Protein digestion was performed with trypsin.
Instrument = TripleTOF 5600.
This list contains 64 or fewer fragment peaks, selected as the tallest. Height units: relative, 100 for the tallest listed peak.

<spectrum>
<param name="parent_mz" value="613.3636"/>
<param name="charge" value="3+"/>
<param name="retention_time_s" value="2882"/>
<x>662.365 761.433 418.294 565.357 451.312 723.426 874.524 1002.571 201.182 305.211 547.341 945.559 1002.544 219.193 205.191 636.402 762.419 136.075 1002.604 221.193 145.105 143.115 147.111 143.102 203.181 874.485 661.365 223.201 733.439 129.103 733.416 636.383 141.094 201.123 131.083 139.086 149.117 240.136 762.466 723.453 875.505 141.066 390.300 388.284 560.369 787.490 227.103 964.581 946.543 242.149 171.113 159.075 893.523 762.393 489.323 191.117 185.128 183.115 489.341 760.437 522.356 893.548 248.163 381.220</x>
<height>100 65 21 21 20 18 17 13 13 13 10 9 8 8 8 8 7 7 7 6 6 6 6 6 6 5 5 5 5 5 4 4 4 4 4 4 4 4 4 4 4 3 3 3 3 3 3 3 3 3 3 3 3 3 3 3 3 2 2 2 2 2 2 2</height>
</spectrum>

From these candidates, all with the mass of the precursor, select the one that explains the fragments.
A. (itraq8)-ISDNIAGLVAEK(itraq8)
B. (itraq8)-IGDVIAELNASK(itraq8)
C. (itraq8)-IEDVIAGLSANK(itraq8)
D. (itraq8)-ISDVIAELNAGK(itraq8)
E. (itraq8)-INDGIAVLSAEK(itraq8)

Answer: C

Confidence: high
Annotated peaks: 451.31 y1+ | 565.36 y2+ | 636.40 y3+ | 723.43 y4+ | 893.52 y6+ | 964.58 y7+ | 418.29 b1+ | 547.34 b2+ | 662.37 b3+ | 761.43 b4+ | 874.52 b5+ | 945.56 b6+ | 1002.57 b7+ | 390.30 a1+ | 733.44 a4+ | 131.08 int SA-CO | 141.07 int SA-H2O | 159.08 int SA | 171.11 int GL | 183.12 int LS-H2O | 185.13 int IA | 201.12 int LS | 242.15 int IAG | 305.21 tag ion